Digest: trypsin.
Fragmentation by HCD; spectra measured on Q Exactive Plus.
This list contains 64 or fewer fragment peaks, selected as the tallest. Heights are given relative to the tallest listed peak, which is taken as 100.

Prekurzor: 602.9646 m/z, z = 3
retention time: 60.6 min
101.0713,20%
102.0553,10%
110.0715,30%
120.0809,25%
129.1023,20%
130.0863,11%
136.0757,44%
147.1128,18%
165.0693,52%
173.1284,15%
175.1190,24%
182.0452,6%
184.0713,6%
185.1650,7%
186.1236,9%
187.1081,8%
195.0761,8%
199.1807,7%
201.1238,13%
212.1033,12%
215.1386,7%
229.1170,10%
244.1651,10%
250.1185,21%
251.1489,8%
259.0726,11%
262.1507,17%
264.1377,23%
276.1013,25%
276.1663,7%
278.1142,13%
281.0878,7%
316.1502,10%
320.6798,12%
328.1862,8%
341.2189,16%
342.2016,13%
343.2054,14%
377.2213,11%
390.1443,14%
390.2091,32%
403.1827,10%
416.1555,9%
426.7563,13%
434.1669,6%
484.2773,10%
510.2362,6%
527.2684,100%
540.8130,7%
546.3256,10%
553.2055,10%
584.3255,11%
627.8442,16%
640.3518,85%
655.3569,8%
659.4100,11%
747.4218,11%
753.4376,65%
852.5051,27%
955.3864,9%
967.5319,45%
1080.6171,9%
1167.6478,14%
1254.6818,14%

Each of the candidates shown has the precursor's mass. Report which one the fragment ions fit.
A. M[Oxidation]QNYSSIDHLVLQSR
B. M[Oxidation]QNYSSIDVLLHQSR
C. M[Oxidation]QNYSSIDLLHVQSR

Candidate B, M[Oxidation]QNYSSIDVLLHQSR. Matches among the b and y ions: 17 for A, 22 for B and 17 for C.

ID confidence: confident
Assigned peaks: y4 = 527.27 | y5 = 640.35 | y6 = 753.44 | y8 = 967.53 | immonium Y = 136.08 | y3 = 390.21 | immonium H = 110.07 | y7 = 852.51 | b2 = 276.10 | y1 = 175.12 | y4^2+ = 264.14 | int NY-CO = 250.12 | immonium Q = 101.07 | y2 = 262.15 | y11^2+ = 627.84 | int SI-CO = 173.13 | b3 = 390.14 | y11 = 1254.68 | y10 = 1167.65 | int SI = 201.12 | y7^2+ = 426.76 | int NY = 278.11 | b2-CH4SO = 212.10 | y5^2+ = 320.68 | y6^2+ = 377.22 | y10^2+ = 584.33 | b2-NH3 = 259.07 | b4 = 553.21 | int ID = 229.12 | int SSID = 403.18 | int SID = 316.15 | b8 = 955.39 | y9 = 1080.62 | int IDV = 328.19 | int LH = 251.15 | y9^2+ = 540.81